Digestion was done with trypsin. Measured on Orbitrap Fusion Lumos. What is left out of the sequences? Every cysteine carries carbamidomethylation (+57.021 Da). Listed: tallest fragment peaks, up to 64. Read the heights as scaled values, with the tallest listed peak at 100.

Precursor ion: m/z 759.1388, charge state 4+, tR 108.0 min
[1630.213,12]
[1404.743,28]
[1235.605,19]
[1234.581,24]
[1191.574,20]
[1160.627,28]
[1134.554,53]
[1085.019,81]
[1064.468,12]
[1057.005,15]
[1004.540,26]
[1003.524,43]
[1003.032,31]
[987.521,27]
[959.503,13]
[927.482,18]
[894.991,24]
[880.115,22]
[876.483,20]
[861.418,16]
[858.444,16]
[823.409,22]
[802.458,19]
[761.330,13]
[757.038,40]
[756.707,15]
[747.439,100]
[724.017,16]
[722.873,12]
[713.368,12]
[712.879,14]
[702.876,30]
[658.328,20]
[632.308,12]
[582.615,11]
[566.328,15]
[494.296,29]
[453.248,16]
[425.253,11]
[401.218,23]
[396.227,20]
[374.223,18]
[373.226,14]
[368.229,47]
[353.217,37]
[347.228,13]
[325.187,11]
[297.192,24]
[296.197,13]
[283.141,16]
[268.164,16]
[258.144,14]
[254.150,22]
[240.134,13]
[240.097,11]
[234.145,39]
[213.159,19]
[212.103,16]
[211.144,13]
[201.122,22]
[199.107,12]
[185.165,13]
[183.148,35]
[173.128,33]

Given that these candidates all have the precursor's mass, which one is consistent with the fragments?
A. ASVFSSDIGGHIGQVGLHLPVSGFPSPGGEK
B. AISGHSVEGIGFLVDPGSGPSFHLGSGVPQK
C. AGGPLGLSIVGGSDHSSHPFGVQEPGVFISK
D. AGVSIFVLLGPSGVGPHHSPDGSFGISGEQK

Chosen: C (AGGPLGLSIVGGSDHSSHPFGVQEPGVFISK). Series b and y, matched ions: 1 for A, 0 for B, 21 for C and 1 for D.

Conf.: confident, 99%
Peak assignments: 173.128: int(LS-CO), 183.148: int(PL-CO), 185.165: int(IV-CO), 201.122: int(LS), 211.144: int(PL), 212.103: int(GGP), 213.159: int(IV), 234.145: y2, 240.134: int(GLS-H2O), 254.150: int(PGV), 258.144: int(GLS), 268.164: int(GPL), 283.141: b4, 297.192: y5++, 325.187: int(GGPL), 347.228: y3, 368.229: a5, 374.223: y7++, 396.227: b5, 401.218: int(PFGV), 425.253: a6, 453.248: b6, 494.296: y4, 566.328: b7, 702.876: y13++, 747.439: y7, 756.707: y22+++, 757.038: y22+++ isotope, 823.409: y24+++, 858.444: y16++, 876.483: y8, 880.115: y26+++, 987.521: y9-NH3, 1004.540: y9, 1085.019: y21++, 1134.554: y22++, 1160.627: y11, 1404.743: y13